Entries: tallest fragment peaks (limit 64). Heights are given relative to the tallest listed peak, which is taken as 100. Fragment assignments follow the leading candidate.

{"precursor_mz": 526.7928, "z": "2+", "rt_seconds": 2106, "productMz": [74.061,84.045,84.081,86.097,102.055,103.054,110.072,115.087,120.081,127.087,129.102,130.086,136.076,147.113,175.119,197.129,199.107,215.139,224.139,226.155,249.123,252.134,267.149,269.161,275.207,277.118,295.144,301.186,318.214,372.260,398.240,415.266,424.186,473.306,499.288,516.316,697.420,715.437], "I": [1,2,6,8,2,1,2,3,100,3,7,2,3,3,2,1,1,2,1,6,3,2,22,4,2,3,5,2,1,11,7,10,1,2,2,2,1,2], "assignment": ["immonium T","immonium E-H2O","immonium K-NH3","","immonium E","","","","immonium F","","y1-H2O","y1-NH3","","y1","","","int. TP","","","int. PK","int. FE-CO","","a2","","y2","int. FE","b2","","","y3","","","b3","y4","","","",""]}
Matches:
#1 FFEVGTPKK (0.85)
Molecular formula: C51H77N11O13
Calculated monoisotopic mass: 1051.5702 Da
Precursor error: +0.8 ppm
Intensity explained: 76%
Bonds covered: 6 of 8
Observed mass: 1051.571 Da
Peptide ends: one end was not made by the enzyme
Residues whose order the peaks leave open: V4-G5

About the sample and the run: Proteins were subjected to digestion with trypsin. Spectra were acquired by HCD fragmentation.